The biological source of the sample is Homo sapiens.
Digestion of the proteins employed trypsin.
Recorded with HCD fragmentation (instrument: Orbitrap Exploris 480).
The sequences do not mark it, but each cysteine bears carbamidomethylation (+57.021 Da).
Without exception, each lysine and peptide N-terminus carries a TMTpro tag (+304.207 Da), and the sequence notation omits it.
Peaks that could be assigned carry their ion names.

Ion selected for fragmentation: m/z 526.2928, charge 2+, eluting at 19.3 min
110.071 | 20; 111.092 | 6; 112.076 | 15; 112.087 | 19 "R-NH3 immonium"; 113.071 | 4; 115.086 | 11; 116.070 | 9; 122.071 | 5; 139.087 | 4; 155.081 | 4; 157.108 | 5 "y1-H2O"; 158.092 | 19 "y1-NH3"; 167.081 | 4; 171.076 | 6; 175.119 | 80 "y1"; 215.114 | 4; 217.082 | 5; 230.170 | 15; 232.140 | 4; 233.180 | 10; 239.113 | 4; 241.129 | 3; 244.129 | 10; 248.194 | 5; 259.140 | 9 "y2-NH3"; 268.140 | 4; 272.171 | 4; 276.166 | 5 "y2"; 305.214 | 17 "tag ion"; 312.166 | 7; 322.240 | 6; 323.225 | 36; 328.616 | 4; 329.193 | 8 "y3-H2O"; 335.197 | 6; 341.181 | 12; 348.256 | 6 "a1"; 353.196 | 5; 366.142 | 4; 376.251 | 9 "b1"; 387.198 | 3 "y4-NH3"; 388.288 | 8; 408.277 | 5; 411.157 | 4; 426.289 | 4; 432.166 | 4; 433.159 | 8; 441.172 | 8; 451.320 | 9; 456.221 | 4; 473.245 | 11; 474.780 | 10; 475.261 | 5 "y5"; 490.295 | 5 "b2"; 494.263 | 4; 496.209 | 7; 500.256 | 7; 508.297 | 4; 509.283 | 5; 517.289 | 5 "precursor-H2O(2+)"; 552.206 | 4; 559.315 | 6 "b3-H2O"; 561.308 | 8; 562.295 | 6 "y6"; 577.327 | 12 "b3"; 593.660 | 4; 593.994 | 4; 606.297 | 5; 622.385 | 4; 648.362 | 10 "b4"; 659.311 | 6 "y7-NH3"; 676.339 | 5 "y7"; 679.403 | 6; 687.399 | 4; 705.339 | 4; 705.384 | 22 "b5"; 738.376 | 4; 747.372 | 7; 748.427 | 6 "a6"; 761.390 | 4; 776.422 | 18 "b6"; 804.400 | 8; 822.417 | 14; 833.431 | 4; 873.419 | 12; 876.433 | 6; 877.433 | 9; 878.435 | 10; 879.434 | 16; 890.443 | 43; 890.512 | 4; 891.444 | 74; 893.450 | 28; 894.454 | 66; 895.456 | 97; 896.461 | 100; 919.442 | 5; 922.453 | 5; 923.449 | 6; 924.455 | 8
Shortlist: {"ANSAGATR": "confident"}
Modified residues: only the fixed ones
Monoisotopic mass: 1050.5743 Da
Error: -3.1 ppm
Share of listed intensity explained: 24%
Bond coverage: 7 of 7
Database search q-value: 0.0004
From protein: Gelsolin (GSN, P06396)
Taxon: Homo sapiens